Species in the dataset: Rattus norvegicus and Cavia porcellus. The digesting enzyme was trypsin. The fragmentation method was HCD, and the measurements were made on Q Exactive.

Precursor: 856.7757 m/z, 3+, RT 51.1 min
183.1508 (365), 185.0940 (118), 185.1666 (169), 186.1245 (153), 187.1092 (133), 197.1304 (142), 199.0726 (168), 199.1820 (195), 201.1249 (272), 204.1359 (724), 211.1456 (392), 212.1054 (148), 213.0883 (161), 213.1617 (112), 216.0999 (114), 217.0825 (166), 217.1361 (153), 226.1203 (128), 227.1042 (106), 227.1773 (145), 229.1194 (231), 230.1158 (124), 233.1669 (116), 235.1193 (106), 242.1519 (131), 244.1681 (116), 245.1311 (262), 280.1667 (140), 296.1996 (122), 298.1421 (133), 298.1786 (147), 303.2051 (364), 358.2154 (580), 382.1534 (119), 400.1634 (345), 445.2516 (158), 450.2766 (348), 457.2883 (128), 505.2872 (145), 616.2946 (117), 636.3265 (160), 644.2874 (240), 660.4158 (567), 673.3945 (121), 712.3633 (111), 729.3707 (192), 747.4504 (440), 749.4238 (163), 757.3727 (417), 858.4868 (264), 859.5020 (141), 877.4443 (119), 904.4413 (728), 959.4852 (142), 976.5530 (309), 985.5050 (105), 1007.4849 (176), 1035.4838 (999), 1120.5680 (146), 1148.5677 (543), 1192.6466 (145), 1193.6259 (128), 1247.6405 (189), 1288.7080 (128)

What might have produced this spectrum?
{"FDHPFIFMIVESETQSPLFVGK": "almost certain, 99%"}

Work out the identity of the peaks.
183.1508 (int(PL-CO)) | 185.0940 (int(SP)) | 185.1666 (int(IV-CO)) | 186.1245 (y2-H2O) | 187.1092 (y2-NH3) | 199.0726 (int(ES-H2O)) | 201.1249 (int(VE-CO)) | 204.1359 (y2) | 211.1456 (int(PL)) | 212.1054 (int(TQ-H2O)) | 213.1617 (int(IV)) | 216.0999 (int(QS)) | 217.0825 (int(ES)) | 217.1361 (int(PF-CO)) | 229.1194 (int(VE)) | 230.1158 (int(TQ)) | 235.1193 (int(HP)) | 245.1311 (int(PF)) | 280.1667 (int(SPL-H2O)) | 298.1786 (int(SPL)) | 303.2051 (y3) | 358.2154 (int(PFI)) | 382.1534 (b3-H2O) | 400.1634 (b3) | 445.2516 (int(SPLF)) | 450.2766 (y4) | 505.2872 (int(PFIF)) | 616.2946 (a5) | 636.3265 (int(PFIFM)) | 644.2874 (b5) | 660.4158 (y6) | 747.4504 (y7) | 757.3727 (b6) | 858.4868 (y8-NH3) | 904.4413 (b7) | 976.5530 (y9) | 1007.4849 (a8) | 1035.4838 (b8) | 1120.5680 (a9) | 1148.5677 (b9) | 1247.6405 (b10)

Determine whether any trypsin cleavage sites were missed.
No.

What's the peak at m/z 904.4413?
That's b7 at m/z 904.4413, in other words the first 7 residues (FDHPFIF), charge 1+.